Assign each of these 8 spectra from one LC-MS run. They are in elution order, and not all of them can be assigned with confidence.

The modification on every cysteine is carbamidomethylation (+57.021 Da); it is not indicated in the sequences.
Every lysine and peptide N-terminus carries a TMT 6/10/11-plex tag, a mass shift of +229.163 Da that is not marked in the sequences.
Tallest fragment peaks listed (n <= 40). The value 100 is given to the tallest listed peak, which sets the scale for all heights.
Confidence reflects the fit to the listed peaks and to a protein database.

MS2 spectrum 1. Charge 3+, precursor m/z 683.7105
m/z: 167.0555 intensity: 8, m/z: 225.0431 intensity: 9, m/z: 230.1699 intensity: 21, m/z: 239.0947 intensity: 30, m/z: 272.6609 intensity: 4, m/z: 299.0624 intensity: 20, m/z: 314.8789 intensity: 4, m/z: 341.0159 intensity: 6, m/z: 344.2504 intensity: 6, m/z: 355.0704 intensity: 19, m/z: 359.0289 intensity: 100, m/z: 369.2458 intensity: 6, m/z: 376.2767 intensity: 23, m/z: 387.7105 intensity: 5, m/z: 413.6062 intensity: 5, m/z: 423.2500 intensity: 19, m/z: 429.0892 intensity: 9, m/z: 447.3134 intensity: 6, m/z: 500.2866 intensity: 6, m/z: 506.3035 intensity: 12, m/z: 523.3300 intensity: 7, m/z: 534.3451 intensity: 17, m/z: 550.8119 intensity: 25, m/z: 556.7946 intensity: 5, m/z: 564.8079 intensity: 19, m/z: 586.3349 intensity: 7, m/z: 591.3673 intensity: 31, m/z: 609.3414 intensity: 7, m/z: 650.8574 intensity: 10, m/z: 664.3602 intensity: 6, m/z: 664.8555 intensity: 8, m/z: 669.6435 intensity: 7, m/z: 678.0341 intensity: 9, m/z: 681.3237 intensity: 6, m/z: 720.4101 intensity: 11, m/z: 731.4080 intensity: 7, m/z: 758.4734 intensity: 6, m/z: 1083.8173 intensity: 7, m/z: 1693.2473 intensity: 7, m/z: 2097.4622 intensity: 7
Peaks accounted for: 376.2767 is y1 +K, 447.3134 is y2 +A, 534.3451 is y3 +S, 591.3673 is y4 +G, 720.4101 is y5 +E, 523.3300 is b2 +RH, 423.2500 is b6++, 500.2866 is b8++ +PG, 564.8079 is b9++ +E, 664.3602 is b11++ +AQ, 506.3035 is b2-NH3, 731.4080 is b5-NH3, 230.1699 is tag ion
Best candidate: RHPAGPPGEAQEGSAK picked at isotope +2 (prob. 99%)
Intensity explained: 35% | Bond coverage: 9 of 15

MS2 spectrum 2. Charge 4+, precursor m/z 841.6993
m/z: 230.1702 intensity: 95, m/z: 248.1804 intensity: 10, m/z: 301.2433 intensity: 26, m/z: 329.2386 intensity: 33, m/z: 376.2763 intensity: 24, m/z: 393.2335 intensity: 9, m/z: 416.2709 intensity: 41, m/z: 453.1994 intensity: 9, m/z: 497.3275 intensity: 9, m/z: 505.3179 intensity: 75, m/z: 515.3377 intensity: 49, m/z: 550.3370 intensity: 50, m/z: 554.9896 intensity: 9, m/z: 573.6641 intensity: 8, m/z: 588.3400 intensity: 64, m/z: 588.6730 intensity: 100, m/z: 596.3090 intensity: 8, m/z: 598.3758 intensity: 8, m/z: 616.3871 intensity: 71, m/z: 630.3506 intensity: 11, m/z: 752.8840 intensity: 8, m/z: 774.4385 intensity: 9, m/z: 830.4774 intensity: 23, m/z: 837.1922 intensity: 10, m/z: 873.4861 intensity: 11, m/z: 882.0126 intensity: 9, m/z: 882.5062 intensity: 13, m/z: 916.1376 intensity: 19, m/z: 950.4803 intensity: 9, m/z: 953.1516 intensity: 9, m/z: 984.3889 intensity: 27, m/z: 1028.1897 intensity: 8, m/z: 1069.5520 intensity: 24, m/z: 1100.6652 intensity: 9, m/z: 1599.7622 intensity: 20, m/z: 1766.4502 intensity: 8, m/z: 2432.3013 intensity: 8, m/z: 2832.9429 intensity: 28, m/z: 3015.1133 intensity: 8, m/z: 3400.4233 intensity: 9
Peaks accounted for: 376.2763 is y1 +K, 505.3179 is y2 +E, 830.4774 is y5 +PLD, 550.3370 is y7++ +RL, 882.0126 is y13++, 588.3400 is y13+++, 916.1376 is y22+++, 329.2386 is b1 +V, 416.2709 is b2 +S, 515.3377 is b3 +V, 616.3871 is b4 +T, 1599.7622 is b13, 953.1516 is b24+++, 774.4385 is y11-NH3++, 873.4861 is y13-NH3++, 497.3275 is b3-H2O, 598.3758 is b4-H2O, 301.2433 is a1, 453.1994 is internal PPEE, 230.1702 is tag ion, 588.6730 is y13+++ 13C
Best candidate: VSVTPPEESQNSDTPPRPDRLPLDEK picked at isotope +2 (prob. 90%)
Intensity explained: 77% | Bond coverage: 9 of 25

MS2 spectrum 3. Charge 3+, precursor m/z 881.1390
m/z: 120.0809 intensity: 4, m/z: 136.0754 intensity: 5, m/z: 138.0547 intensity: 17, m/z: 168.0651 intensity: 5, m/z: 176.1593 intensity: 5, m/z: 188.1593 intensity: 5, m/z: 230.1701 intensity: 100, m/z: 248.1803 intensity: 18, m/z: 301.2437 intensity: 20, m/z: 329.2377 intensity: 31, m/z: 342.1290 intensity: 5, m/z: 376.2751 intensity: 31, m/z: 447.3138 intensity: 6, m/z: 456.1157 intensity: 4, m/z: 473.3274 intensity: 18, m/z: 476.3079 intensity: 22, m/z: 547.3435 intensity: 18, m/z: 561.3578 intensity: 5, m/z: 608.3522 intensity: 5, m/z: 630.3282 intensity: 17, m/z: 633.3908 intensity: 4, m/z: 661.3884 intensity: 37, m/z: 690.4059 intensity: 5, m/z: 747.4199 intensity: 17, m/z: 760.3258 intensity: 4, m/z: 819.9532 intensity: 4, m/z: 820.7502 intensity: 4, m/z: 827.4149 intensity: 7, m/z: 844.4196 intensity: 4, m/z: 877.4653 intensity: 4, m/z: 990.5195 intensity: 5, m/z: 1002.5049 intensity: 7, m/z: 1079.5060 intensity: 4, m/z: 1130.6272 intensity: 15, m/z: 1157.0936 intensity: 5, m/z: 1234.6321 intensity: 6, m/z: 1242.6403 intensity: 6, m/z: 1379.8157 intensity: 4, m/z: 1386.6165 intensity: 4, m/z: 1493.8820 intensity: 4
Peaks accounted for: 376.2751 is y1 +K, 447.3138 is y2 +A, 561.3578 is y3 +N, 690.4059 is y4 +E, 747.4199 is y5 +G, 1379.8157 is y9, 819.9532 is y11++ +CV, 877.4653 is y12++ +D, 990.5195 is y14++ +PE, 329.2377 is b1 +V, 476.3079 is b2 +F, 547.3435 is b3 +A, 661.3884 is b4 +N, 1002.5049 is b7 +PED, 301.2437 is a1, 633.3908 is a4, 342.1290 is internal PED, 120.0809 is imm. F, 230.1701 is tag ion
Best candidate: VFANPEDCVAFGKGENAK picked at isotope +1 (prob. 99%)
Intensity explained: 67% | Bond coverage: 12 of 17

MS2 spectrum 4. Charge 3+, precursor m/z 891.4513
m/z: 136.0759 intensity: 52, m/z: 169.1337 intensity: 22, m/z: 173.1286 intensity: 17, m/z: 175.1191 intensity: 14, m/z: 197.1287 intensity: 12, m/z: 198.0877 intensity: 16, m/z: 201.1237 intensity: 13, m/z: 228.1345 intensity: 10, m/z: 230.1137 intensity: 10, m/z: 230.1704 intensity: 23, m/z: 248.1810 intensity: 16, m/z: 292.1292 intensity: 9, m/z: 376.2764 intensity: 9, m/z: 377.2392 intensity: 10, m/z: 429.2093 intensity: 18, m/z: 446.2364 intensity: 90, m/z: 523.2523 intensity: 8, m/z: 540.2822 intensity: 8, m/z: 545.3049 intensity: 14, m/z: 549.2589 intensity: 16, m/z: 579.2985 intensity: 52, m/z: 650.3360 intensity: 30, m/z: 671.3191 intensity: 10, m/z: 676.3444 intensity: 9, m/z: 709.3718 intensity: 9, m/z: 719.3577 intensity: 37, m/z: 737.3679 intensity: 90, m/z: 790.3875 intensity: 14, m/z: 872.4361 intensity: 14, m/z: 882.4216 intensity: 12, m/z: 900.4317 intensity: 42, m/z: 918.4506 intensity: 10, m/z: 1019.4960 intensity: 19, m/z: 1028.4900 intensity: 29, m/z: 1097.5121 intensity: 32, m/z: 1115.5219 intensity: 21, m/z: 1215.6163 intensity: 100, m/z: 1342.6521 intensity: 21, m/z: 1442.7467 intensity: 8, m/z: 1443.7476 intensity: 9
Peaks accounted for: 175.1191 is y1 +R, 446.2364 is y4 +PSS, 545.3049 is y5 +V, 676.3444 is y6 +M, 790.3875 is y7 +N, 918.4506 is y8 +Q, 1019.4960 is y9 +T, 1215.6163 is y11 +PV, 1442.7467 is y13 +NI, 377.2392 is b1 +F, 579.2985 is b3 +SD, 650.3360 is b4 +A, 737.3679 is b5 +S, 900.4317 is b6 +Y, 1028.4900 is b7 +Q, 1115.5219 is b8 +S, 1342.6521 is b10 +IN, 429.2093 is y4-NH3, 719.3577 is b5-H2O, 882.4216 is b6-H2O, 1097.5121 is b8-H2O, 709.3718 is a5, 872.4361 is a6, 169.1337 is internal PV-CO, 173.1286 is internal SI-CO, 197.1287 is internal PV, 201.1237 is internal SI, 228.1345 is internal IN, 230.1137 is internal TQ, 292.1292 is internal YQ, 540.2822 is internal PVTQN, 671.3191 is internal PVTQNM, 136.0759 is imm. Y, 230.1704 is tag ion, 1443.7476 is y13 13C
Best candidate: FSDASYQSINIPVTQNMVPSSR picked at isotope +2 (prob. 99%)
Intensity explained: 93% | Bond coverage: 17 of 21

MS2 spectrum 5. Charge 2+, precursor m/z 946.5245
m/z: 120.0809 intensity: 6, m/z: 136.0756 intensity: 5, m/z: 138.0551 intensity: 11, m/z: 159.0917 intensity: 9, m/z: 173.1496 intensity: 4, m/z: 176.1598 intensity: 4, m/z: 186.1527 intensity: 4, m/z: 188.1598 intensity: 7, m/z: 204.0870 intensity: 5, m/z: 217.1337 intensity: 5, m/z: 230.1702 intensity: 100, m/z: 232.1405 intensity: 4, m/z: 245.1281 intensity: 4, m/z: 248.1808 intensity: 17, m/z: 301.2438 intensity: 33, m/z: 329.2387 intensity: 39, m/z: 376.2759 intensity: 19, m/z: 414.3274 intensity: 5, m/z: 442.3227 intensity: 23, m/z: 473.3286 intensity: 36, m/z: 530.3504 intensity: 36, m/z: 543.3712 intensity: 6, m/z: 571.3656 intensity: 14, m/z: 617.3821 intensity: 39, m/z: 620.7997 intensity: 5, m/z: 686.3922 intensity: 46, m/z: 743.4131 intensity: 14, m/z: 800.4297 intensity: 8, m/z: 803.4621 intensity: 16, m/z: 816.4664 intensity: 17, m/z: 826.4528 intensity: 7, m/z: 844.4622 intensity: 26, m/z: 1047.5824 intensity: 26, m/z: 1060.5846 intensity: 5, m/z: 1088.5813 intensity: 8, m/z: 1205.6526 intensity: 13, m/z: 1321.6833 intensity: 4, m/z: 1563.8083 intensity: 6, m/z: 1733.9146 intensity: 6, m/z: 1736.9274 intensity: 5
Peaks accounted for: 376.2759 is y1 +K, 473.3286 is y2 +P, 530.3504 is y3 +G, 617.3821 is y4 +S, 803.4621 is y5 +W, 1047.5824 is y7 +PF, 1205.6526 is y9 +GT, 329.2387 is b1 +V, 442.3227 is b2 +L, 571.3656 is b3 +E, 686.3922 is b4 +D, 743.4131 is b5 +G, 844.4622 is b6 +T, 1088.5813 is b8 +PF, 826.4528 is b6-H2O, 301.2438 is a1, 414.3274 is a2, 543.3712 is a3, 816.4664 is a6, 1060.5846 is a8, 217.1337 is internal PF-CO, 245.1281 is internal PF, 120.0809 is imm. F, 159.0917 is imm. W, 230.1702 is tag ion
Best candidate: VLEDGTPFWSGPK picked at isotope +1 (prob. 99%)
Intensity explained: 86% | Bond coverage: 11 of 12

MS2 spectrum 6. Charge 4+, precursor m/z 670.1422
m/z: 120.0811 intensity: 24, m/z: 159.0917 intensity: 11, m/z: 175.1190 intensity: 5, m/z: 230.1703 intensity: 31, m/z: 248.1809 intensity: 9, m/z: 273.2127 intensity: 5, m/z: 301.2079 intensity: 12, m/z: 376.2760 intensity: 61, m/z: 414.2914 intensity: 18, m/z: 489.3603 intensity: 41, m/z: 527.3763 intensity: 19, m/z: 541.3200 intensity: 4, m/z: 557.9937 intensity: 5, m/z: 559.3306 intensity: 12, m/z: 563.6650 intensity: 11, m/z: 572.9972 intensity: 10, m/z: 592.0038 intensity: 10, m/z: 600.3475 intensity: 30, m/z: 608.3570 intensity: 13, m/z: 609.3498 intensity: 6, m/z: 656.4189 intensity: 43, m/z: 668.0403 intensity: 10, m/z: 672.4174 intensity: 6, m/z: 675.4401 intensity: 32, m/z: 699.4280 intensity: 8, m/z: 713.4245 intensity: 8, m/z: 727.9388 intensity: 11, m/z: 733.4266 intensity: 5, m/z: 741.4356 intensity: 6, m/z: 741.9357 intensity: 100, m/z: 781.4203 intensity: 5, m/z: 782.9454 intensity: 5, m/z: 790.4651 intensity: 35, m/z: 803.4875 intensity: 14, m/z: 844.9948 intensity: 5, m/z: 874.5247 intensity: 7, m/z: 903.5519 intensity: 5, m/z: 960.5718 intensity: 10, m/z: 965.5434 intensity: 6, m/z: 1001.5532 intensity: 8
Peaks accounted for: 376.2760 is y1 +K, 489.3603 is y2 +L, 675.4401 is y3 +W, 790.4651 is y4 +D, 903.5519 is y5 +L, 960.5718 is y6 +G, 301.2079 is b1 +A, 414.2914 is b2 +L, 527.3763 is b3 +L, 656.4189 is b4 +E, 803.4875 is b5 +F, 874.5247 is b6 +A, 608.3570 is b9++ +QGR, 713.4245 is b11++ +PL, 741.9357 is b12++ +G, 572.9972 is b14+++ +PH, 592.0038 is b15+++ +G, 1001.5532 is b17++ +LD, 668.0403 is b17+++, 733.4266 is b12-NH3++, 273.2127 is a1, 120.0811 is imm. F, 159.0917 is imm. W, 230.1703 is tag ion
Best candidate: ALLEFAQGRPLGPHGLDWLK picked at isotope +1 (prob. 99%)
Intensity explained: 80% | Bond coverage: 15 of 19

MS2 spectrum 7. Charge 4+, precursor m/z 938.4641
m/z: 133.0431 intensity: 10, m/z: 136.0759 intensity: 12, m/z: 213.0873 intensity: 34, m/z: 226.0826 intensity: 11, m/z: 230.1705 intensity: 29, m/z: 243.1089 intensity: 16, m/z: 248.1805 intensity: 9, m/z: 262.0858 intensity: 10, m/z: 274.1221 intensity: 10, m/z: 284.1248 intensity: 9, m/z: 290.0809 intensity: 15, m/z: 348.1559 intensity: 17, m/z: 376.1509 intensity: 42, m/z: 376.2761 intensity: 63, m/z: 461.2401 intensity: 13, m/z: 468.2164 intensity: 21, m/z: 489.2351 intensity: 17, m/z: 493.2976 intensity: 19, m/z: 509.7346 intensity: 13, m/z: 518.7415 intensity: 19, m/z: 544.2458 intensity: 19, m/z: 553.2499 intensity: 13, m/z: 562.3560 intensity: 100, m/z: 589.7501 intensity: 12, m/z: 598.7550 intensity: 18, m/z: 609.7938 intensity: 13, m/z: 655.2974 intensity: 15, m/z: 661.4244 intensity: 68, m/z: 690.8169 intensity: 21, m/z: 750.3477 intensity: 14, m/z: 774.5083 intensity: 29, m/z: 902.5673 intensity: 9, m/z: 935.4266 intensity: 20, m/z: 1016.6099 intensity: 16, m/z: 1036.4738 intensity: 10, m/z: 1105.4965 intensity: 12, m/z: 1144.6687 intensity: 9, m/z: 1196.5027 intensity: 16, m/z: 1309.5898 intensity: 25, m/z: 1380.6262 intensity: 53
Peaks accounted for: 376.2761 is y1 +K, 562.3560 is y2 +W, 661.4244 is y3 +V, 774.5083 is y4 +I, 902.5673 is y5 +Q, 1016.6099 is y6 +N, 1144.6687 is y7 +Q, 750.3477 is b4-CH4SO, 935.4266 is b6-CH4SO, 1036.4738 is b7-CH4SO, 1196.5027 is b8-CH4SO, 1309.5898 is b9-CH4SO, 1380.6262 is b10-CH4SO, 284.1248 is internal APD, 376.1509 is internal PDY, 489.2351 is internal PDYI, 133.0431 is imm. C(cam), 136.0759 is imm. Y, 230.1705 is tag ion
Best candidate: YM[Oxidation]NCGQTCIAPDYILCEASLQNQIVWK picked at isotope +1 (prob. 50%); YM[Oxidation]N[Deamidated]CGQTCIAPDYILCEASLQNQIVWK (prob. 35%)

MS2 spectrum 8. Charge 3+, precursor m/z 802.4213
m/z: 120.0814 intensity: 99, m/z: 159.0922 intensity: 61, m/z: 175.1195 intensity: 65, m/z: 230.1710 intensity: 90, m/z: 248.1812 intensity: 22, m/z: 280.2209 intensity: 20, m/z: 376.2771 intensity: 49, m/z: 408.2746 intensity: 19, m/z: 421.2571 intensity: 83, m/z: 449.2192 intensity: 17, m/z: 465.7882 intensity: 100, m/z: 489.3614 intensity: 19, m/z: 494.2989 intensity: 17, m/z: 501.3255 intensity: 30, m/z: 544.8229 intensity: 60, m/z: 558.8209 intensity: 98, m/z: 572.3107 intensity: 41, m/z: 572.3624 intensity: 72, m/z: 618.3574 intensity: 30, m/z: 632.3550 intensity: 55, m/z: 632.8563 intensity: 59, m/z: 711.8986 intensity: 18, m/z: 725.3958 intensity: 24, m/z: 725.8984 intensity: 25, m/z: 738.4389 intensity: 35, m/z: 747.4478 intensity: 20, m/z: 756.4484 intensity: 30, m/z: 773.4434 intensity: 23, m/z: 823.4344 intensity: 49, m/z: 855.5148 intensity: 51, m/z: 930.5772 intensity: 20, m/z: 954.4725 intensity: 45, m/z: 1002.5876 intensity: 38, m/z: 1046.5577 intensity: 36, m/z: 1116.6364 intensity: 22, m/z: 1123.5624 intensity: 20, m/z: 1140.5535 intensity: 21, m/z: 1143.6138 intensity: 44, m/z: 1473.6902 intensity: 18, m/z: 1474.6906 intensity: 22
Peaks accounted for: 175.1195 is y1 +R, 421.2571 is y3 +FV, 823.4344 is y7, 954.4725 is y8 +M, 1140.5535 is y9 +W, 1473.6902 is y12 +GEF, 408.2746 is b3++ +KVE, 930.5772 is b4 +D, 465.7882 is b4++, 494.2989 is b5++ +G, 1116.6364 is b6 +E, 558.8209 is b6++, 632.3550 is b7++ +F, 725.3958 is b8++ +W, 120.0814 is imm. F, 159.0922 is imm. W, 230.1710 is tag ion, 632.8563 is b7++ 13C, 725.8984 is b8++ 13C, 1474.6906 is y12 13C
Best candidate: KVEDGEFWMSLSDFVR picked at isotope +2 (prob. 99%)
Intensity explained: 59% | Bond coverage: 9 of 15

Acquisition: The sample was taken from Homo sapiens. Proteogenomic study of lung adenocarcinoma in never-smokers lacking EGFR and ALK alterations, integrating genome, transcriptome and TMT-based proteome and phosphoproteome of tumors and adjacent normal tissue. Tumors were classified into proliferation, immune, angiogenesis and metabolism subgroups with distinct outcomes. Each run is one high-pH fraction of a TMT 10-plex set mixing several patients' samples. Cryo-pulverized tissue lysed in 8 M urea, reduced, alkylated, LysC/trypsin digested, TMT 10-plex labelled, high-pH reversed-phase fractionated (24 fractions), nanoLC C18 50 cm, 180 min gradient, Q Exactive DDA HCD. Sample details: material: lung tissue; clinical group: never-smoker lung adenocarcinoma without EGFR or ALK alteration; extract: tryptic peptides, high-pH reversed-phase fraction, global proteome; fraction: 4. Proteolytic enzyme: trypsin. Mass spectrometer Q Exactive, fragmentation HCD.